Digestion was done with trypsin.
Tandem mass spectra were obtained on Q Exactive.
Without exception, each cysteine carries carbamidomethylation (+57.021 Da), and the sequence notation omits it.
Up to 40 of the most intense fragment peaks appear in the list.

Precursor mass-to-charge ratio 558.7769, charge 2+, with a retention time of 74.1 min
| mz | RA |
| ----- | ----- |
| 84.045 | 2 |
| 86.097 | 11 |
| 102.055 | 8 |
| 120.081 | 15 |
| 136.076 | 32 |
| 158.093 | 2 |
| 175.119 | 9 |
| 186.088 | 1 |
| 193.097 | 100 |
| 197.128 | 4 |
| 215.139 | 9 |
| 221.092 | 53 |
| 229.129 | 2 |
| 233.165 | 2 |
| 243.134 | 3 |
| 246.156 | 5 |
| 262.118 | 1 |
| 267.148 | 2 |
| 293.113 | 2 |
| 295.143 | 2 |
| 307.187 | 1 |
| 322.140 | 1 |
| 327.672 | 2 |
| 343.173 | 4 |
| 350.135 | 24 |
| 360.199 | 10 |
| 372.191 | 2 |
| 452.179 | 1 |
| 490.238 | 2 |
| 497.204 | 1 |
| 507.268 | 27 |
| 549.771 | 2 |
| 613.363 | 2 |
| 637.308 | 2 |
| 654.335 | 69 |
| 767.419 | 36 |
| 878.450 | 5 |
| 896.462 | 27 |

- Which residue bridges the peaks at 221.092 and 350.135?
  It works out to 129.043, which fits glutamate (E) (residue mass 129.043).

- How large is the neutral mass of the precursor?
  1115.539 Da, obtained as 2 × (m/z − 1.00728).

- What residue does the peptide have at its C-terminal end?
  Arginine, R.

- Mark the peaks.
  imm(E-H2O) 84.05, imm(L/I) 86.10, imm(E) 102.06, imm(F) 120.08, imm(Y) 136.08, y1-NH3 158.09, y1 175.12, internal NA 186.09, a2 193.10, internal EI-CO 215.14, b2 221.09, y2-NH3 229.13, internal EI 243.13, y2 246.16, internal FN 262.12, internal FF-CO 267.15, internal YE 293.11, internal FF 295.14, a3 322.14, y5^2+ 327.67, y3-NH3 343.17, b3 350.14, y3 360.20, y4-NH3 490.24, y4 507.27, p-H2O^2+ 549.77, y5-NH3 637.31, y5 654.34, y6 767.42, y7-H2O 878.45, y7 896.46

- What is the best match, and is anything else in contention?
    GYEIFFNAR	secure, 99%